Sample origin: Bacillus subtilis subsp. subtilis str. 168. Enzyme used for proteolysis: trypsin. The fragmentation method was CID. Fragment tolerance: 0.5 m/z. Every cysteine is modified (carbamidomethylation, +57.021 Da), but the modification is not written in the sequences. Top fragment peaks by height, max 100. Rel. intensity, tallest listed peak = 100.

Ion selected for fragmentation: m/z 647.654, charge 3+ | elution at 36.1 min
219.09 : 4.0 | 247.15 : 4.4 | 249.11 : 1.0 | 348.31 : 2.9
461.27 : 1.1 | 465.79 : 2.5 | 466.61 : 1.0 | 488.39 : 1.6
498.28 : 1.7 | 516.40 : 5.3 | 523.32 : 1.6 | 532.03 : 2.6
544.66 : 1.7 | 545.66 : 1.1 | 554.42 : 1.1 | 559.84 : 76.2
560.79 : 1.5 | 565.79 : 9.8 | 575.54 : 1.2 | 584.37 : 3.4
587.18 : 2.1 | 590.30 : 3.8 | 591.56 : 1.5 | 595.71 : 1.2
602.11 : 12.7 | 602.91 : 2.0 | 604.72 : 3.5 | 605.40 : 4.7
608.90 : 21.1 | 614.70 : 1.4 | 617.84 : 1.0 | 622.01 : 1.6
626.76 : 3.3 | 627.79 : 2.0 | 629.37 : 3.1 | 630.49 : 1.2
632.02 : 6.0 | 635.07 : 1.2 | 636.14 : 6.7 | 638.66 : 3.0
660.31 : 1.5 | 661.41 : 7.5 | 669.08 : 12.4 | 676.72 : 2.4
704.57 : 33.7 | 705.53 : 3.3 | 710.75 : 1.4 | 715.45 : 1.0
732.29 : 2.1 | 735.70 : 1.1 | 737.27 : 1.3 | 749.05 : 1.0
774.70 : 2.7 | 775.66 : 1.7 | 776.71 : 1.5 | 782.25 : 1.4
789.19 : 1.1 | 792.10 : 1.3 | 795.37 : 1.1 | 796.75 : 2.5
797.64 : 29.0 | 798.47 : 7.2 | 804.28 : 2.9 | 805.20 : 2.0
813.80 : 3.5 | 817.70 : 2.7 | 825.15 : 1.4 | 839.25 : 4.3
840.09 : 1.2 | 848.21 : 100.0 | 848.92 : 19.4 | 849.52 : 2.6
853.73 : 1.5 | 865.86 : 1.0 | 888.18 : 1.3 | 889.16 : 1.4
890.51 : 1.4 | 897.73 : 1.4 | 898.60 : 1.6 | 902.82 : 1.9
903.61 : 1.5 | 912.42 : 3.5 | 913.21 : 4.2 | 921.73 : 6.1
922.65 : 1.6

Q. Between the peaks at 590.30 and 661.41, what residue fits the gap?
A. Observed difference: 71.11. Matching residue: alanine (A). Residue mass: 71.04.

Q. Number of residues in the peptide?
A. Residue count: 16.

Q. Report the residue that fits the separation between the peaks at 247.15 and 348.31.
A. The gap is 101.16, which matches threonine (T), residue mass 101.05.

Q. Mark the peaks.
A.
247.15 → b2
348.31 → b3
465.79 → y8^2
516.40 → b4-H2O
559.84 → y14-H2O^3
565.79 → y14^3
584.37 → b9^2
590.30 → y5
605.40 → b5
608.90 → y15-H2O^3
661.41 → y6
669.08 → y11^2
704.57 → y12^2
797.64 → y13^2
848.21 → y14^2
921.73 → y15^2

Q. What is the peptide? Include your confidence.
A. VFTWAQYDRIAEEQGK
Confidence: 0.99